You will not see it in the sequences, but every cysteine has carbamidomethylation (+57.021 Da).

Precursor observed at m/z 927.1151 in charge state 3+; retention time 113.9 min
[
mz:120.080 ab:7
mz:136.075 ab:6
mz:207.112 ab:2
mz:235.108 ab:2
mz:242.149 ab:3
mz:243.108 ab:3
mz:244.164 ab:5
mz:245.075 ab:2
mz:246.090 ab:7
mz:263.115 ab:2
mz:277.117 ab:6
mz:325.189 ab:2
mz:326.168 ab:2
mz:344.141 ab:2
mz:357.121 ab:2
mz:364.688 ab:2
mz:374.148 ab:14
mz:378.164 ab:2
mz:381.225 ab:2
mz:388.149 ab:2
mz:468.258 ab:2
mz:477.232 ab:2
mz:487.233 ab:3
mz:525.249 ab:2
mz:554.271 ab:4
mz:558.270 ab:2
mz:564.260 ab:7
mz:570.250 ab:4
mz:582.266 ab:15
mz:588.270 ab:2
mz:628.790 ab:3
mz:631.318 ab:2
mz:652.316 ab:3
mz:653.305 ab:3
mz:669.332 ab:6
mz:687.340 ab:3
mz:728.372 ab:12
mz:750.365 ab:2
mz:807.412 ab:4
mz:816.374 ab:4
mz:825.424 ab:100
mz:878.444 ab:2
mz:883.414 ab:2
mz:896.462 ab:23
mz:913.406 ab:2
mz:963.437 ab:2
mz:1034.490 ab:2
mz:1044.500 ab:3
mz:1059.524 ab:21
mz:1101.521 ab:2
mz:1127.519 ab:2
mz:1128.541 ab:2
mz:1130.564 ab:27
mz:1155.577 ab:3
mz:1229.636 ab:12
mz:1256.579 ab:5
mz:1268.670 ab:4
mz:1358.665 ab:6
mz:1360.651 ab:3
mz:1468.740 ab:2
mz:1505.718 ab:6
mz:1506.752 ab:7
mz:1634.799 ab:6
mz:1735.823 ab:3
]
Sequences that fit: {"MNQLTVDELTEFEVAYAPPYSHPK": "secure"}
Mods: none
Elemental formula: C126H187N29O40S
Calculated monoisotopic mass: 2778.3211 Da
Mass error: +0.9 ppm
Explained intensity: 82%
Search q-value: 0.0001
From protein: Coenzyme A disulfide reductase (cdr, Q99VC0)
Residues: 404-427
Precursor neutral mass: 2778.323 Da
Order taken from the database: M1-N2, D7-L9, P23-K24
Annotated peaks: {"imm F": 120.080, "imm Y": 136.075, "int AY-CO": 207.112, "int AY": 235.108, "int QL": 242.149, "int NQ": 243.108, "y2": 244.164, "int DE": 245.075, "b2": 246.090, "int EF": 277.117, "int VDE": 344.141, "b3-NH3": 357.121, "y6^2+": 364.688, "b3": 374.148, "int TEF": 378.164, "y3": 381.225, "y4": 468.258, "b4": 487.233, "int PPYSH": 582.266, "b5": 588.270, "y5": 631.318, "b6-H2O": 669.332, "b6": 687.340, "y6": 728.372, "y7-H2O": 807.412, "y7": 825.424, "y8-H2O": 878.444, "y8": 896.462, "b8-H2O": 913.406, "b9": 1044.500, "y9": 1059.524, "y10": 1130.564, "y11": 1229.636, "b11-H2O": 1256.579, "y12": 1358.665, "y13": 1505.718, "y14": 1634.799, "y15": 1735.823}

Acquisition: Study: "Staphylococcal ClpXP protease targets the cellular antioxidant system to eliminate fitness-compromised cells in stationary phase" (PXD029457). The sample was prepared from Staphylococcus aureus. Proteins were cut into peptides with trypsin. Run on Orbitrap Fusion Lumos.